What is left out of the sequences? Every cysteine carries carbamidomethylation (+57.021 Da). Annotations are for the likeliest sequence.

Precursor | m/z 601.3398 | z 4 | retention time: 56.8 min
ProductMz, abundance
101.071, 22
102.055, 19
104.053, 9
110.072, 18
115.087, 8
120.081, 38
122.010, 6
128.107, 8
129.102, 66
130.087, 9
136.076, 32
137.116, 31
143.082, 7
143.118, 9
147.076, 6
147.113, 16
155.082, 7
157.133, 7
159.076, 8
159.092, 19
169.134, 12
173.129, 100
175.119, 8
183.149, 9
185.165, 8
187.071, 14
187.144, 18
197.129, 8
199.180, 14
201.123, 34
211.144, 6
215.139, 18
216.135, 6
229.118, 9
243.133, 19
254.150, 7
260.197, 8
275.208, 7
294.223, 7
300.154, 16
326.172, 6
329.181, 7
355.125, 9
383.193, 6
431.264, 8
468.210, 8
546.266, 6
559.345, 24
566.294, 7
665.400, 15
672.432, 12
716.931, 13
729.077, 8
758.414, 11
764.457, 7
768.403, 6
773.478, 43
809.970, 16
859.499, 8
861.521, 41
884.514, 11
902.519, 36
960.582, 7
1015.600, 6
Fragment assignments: y1 +K (147.113), y2 +K (275.208), y6 (665.400), y8 +PV (861.521), y8^2+ (431.264), y9 +V (960.582), y14^2+ (716.931), y15^2+ +W (809.970), y16^2+ +V (859.499), b2 +SI (201.123), b3 +Q (329.181), y1-H2O (129.102), y1-NH3 (130.087), b4-NH3 (383.193), a2 (173.129), internal PVG (254.150), imm(Q) (101.071), imm(Y) (136.076), imm(W) (159.092)
Assignment: SIQADGLVWGSSKLVPVGYGIKK (near certain)
Modified residues: none; Calculated mass: 2401.3369 Da; Bond coverage: 10 of 22; Measured neutral mass: 2401.330 Da; Stretches of unproven order: S1-I2, A4-L7, G10-L14, P16-V17, G18-I21

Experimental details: Taxon: Homo sapiens. Sample conditions: strain: MCF-7; material: cell lysate; method: SILAC, Q Exactive; silac pair: MCF-7 vs MCF-7 control. Digestion: trypsin. Ions fragmented via HCD.